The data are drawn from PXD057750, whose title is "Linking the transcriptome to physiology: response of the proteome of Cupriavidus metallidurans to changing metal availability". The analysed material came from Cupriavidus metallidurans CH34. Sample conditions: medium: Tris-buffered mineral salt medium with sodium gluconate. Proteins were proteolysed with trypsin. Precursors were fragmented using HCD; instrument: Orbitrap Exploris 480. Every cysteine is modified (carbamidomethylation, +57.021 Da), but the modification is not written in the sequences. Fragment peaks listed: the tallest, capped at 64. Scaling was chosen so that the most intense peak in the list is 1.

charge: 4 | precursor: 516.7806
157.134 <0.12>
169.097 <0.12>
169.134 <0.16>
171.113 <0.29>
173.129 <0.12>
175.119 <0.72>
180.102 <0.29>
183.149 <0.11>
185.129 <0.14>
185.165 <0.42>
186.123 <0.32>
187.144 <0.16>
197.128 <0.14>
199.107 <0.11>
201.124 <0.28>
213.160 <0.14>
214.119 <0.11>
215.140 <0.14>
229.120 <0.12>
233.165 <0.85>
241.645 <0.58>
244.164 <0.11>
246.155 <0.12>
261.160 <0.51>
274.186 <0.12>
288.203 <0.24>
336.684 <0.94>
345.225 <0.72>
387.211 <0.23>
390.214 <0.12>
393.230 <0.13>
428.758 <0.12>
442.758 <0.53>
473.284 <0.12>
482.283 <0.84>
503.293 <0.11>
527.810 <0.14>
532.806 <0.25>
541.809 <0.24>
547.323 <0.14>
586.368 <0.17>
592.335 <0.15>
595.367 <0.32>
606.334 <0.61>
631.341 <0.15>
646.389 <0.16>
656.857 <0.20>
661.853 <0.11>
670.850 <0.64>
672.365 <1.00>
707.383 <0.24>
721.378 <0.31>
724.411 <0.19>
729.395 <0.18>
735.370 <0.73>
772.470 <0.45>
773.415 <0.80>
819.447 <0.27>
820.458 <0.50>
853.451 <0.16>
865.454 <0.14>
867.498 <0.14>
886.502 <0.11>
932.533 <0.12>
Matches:
  RFRPDLVPTEEELHAVR, confident, 99%
Theoretical neutral mass: 2063.0912 Da
Share of listed intensity explained: 56%
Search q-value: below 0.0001
Observed mass: 2063.093 Da
Order not fixed by the main ion series: R1-D5, P8-T9
Labelled peaks:
  169.134 internal-VP-CO
  171.113 internal-AV
  175.119 y1
  185.165 internal-LV-CO
  197.128 internal-VP
  199.107 internal-PT
  201.124 internal-DL-CO
  213.160 internal-LV
  229.120 internal-DL
  241.645 y4^2
  274.186 y2
  336.684 b5^2
  345.225 y3
  393.230 b6^2
  442.758 b7^2
  482.283 y4
  532.806 b9-H2O^2
  541.809 b9^2
  595.367 y5
  606.334 b10^2
  661.853 b11-H2O^2
  670.850 b11^2
  672.365 b5
  707.383 y6-NH3
  724.411 y6
  735.370 b12^2
  853.451 y7